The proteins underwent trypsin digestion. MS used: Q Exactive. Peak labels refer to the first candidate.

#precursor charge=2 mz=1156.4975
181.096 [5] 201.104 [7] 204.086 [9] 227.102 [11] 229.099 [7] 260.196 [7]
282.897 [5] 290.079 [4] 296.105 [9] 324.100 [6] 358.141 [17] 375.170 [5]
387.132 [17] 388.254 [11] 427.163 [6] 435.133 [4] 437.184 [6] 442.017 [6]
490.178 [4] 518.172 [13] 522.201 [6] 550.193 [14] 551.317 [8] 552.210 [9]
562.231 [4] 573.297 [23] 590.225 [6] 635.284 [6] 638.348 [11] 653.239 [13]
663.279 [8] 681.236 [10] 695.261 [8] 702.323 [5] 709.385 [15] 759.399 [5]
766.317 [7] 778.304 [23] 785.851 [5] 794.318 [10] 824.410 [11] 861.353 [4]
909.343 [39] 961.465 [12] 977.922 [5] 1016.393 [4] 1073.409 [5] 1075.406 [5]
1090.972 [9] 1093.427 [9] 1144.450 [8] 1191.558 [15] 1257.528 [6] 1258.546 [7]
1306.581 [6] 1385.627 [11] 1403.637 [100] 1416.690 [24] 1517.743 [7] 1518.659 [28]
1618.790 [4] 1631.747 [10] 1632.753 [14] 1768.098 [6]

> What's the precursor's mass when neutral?
Multiplying (m/z − 1.00728) by 2 gives a neutral mass of 2310.980 Da.

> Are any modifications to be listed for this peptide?
Yes, as follows: carbamidomethylation on C4.

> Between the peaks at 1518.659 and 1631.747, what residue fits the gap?
Delta = 113.088; match: leucine or isoleucine (L/I) (residue mass 113.084).

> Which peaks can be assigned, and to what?
260.196 y(2) | 388.254 y(4) | 551.317 y(5) | 638.348 y(6) | 709.385 y(7) | 824.410 y(8) | 961.465 y(9) | 1191.558 y(11) | 1306.581 y(12) | 1403.637 y(13) | 702.323 y(13)++ | 1518.659 y(14) | 1631.747 y(15) | 977.922 y(17)++ | 1090.972 y(19)++ | 229.099 b(2) | 358.141 b(3) | 518.172 b(4) | 681.236 b(5) | 794.318 b(6) | 909.343 b(7) | 1385.627 y(13)-H2O | 201.104 a(2) | 490.178 a(4) | 653.239 a(5) | 227.102 int PE | 290.079 int EC[+57.0215] | 296.105 int C[+57.0215]Y-CO | 324.100 int C[+57.0215]Y | 387.132 int PEC[+57.0215] | 437.184 int C[+57.0215]YL | 550.193 int PEC[+57.0215]Y | 552.210 int C[+57.0215]YLD | 663.279 int PEC[+57.0215]YL | 695.261 int PDTEHD | 778.304 int PEC[+57.0215]YLD | 1632.753 y(15) iso1

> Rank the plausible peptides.
MPEC[+57.0215]YLDPDTEHDASYGALK
Confidence in the match: almost certain, 99%
Close rivals: none found

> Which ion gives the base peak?
m/z 1403.637 is due to y(13), that is, the last 13 residues (PDTEHDASYGALK), charge 1+.

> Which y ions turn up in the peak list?
y2, y4, y5, y6, y7, y8, y9, y11, y12, y13, y14, y15, y17 and y19.

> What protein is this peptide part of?
Desmoplakin b (LOC115591463, A0A671W225), residues 3356 to 3375.